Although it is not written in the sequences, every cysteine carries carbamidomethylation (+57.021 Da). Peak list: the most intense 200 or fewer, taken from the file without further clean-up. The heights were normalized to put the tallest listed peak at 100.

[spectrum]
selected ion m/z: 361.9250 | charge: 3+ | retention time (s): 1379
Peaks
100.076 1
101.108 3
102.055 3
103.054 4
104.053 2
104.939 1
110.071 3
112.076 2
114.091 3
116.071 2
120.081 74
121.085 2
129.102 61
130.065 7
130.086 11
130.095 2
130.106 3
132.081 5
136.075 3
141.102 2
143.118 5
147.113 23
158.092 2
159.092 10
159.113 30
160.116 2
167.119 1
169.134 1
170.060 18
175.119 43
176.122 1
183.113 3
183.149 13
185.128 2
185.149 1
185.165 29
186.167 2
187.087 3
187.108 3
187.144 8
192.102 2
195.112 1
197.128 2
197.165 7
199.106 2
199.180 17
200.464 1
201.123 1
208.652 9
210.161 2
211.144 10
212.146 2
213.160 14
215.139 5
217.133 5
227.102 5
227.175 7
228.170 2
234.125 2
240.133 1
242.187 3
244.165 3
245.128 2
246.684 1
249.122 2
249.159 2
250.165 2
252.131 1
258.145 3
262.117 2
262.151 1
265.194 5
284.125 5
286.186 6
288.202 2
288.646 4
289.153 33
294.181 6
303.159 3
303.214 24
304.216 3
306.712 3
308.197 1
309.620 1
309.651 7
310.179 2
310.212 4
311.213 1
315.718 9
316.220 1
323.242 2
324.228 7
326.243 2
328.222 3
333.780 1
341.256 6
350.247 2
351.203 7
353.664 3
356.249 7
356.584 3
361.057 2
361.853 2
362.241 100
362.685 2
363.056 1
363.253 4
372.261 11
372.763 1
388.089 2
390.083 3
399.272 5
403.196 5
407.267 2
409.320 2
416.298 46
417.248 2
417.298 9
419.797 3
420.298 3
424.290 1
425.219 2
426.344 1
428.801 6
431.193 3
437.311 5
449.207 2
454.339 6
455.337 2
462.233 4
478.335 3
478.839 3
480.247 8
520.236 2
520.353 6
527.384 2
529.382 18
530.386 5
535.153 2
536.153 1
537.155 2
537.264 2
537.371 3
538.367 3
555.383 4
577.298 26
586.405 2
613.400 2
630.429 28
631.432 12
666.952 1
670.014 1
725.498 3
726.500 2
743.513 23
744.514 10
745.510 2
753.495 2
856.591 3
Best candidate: KVILTILKR (0.99)
Molecular formula: C51H98N14O11
Theoretical neutral mass: 1082.7540 Da
Cleavages seen: 8 of 8
Source protein: Sex hormone-binding globulin (shbg, A0A1S3N6W1)
Residues: 287-295
Measured neutral mass: 1082.753 Da
Fragment matches: 175.119 (y1); 303.214 (y2); 416.298 (y3); 208.652 (y3²⁺); 529.382 (y4); 265.194 (y4²⁺); 630.429 (y5); 315.718 (y5²⁺); 743.513 (y6); 372.261 (y6²⁺); 856.591 (y7); 428.801 (y7²⁺); 478.335 (y8²⁺); 228.170 (b2); 341.256 (b3); 454.339 (b4); 555.383 (b5); 158.092 (y1-NH3); 286.186 (y2-NH3); 399.272 (y3-NH3); 613.400 (y5-NH3); 306.712 (y5-H2O²⁺); 725.498 (y6-H2O); 419.797 (y7-H2O²⁺); 210.161 (b2-H2O); 211.144 (b2-NH3); 323.242 (b3-H2O); 324.228 (b3-NH3); 437.311 (b4-NH3); 537.371 (b5-H2O); 101.108 (a1); 426.344 (a4); 356.249 (parent-NH3³⁺); 310.212 (internal ILT-H2O); 326.243 (internal VIL); 328.222 (internal ILT); 176.122 (y1 13C); 212.146 (b2-NH3 13C); 304.216 (y2 13C); 311.213 (internal ILT-H2O 13C); 316.220 (y5²⁺ 13C); 356.584 (parent-NH3³⁺ 13C); 372.763 (y6²⁺ 13C); 417.298 (y3 13C); 420.298 (y7-H2O²⁺ 13C); 478.839 (y8²⁺ 13C); 530.386 (y4 13C); 631.432 (y5 13C); 726.500 (y6-H2O 13C); 744.514 (y6 13C)

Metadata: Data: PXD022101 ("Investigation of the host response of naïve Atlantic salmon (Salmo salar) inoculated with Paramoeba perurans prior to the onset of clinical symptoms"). The specimen is from Salmo salar. Recorded for this sample: material: blood serum. Enzyme used for proteolysis: trypsin. Run on Q Exactive, fragmented with HCD.